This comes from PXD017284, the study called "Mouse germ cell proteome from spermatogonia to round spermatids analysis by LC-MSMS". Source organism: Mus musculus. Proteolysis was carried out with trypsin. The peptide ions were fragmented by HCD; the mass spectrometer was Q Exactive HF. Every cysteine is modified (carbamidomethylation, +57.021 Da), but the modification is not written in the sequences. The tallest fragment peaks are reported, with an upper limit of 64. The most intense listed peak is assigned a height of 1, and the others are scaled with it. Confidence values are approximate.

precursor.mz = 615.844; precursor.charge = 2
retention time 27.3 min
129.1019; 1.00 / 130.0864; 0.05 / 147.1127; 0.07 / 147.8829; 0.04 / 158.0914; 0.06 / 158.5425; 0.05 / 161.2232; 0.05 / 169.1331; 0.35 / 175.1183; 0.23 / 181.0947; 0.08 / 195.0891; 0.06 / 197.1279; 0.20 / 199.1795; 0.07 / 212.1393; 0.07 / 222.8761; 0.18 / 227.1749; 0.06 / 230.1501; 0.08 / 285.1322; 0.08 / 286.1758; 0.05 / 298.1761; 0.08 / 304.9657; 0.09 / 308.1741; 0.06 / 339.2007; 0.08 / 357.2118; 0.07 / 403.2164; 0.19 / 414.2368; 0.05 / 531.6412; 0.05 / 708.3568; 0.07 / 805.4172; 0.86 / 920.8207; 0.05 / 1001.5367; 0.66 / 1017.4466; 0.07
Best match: KTPVPMTTTVR
Reliability: probable, 90%
Modified residues: none; Elemental formula: C53H95N15O16S; Share of listed intensity explained: 55%; Bond coverage: 4 of 10; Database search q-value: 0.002; Protein's organism: Mus musculus; Order taken from the database: K1-T2, P3-V4, M6-V10
Identified fragments: {"175.1183": "y1", "708.3568": "y6", "805.4172": "y7", "403.2164": "y7(2+)", "1001.5367": "y9", "230.1501": "b2", "158.0914": "y1-17", "212.1393": "b2-18", "169.1331": "internal PV-28", "197.1279": "internal PV", "298.1761": "internal TPV"}